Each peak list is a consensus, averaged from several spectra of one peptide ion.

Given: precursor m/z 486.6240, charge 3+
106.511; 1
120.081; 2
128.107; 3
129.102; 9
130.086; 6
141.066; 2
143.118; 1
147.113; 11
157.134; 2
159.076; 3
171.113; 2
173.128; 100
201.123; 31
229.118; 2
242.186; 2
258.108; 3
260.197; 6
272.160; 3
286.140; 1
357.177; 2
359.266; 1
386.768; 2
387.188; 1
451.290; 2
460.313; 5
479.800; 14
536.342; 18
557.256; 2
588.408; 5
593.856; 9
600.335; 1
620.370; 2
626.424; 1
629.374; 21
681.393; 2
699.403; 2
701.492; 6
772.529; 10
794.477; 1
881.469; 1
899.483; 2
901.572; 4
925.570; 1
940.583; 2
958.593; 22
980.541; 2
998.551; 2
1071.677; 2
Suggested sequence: SLADIGEALKTVLK
Assignment confidence: 99%
Modified residues: none; Molecular formula: C65H116N16O21; Calculated monoisotopic mass: 1456.8501 Da; Organism: Escherichia coli; Stretches of unproven order: S1-L2
Labelled peaks: 147.113 y1, 260.197 y2, 359.266 y3, 460.313 y4, 588.408 y5, 701.492 y6, 772.529 y7, 386.768 y7++, 901.572 y8, 451.290 y8++, 958.593 y9, 479.800 y9++, 1071.677 y10, 536.342 y10++, 593.856 y11++, 629.374 y12++, 201.123 b2, 272.160 b3, 387.188 b4, 998.551 b10, 129.102 y1-H2O, 130.086 y1-NH3, 242.186 y2-H2O, 940.583 y9-H2O, 620.370 y12-H2O++, 980.541 b10-H2O, 173.128 a2, 143.118 int. IG-CO, 171.113 int. IG, 229.118 int. DI, 258.108 int. GEA, 286.140 int. DIG, 357.177 int. ADIG

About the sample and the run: Sampled organism(s): Escherichia coli. Fragmented using HCD.